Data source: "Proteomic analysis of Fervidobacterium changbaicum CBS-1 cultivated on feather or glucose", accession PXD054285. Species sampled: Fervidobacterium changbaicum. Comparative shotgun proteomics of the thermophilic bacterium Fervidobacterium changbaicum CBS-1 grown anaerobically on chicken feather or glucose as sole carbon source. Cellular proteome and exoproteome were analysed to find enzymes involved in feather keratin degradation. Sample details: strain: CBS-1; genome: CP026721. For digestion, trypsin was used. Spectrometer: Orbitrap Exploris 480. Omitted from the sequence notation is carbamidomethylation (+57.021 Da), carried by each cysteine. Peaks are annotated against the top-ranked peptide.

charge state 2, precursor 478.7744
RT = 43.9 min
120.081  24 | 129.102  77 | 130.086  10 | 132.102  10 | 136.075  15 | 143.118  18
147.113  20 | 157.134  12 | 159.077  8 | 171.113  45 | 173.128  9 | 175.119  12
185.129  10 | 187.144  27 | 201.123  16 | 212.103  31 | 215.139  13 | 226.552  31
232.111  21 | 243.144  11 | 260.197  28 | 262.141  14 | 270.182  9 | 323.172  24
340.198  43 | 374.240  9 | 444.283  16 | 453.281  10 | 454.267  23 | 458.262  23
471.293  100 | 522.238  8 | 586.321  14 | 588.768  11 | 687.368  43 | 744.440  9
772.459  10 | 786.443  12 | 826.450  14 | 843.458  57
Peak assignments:
mz,ion
132.102,y1 +L
260.197,y2 +K
374.240,y3 +N
471.293,y4 +P
586.321,y5 +D
687.368,y6 +T
786.443,y7 +V
843.458,y8 +G
171.113,b2 +LG
270.182,b3 +V
453.281,y4-H2O
454.267,y4-NH3
143.118,a2
173.128,internal VT-CO
201.123,internal VT
212.103,internal PN
243.144,internal NK
340.198,internal PNK
Best match: LGVTDPNKL (confident)
Mods: none
Molecular formula: C42H73N11O14
Monoisotopic mass: 955.5338 Da
Precursor mass error: +0.4 ppm
Share of listed intensity explained: 54%
Cleavages seen: 8 of 8
Neutral mass: 955.534 Da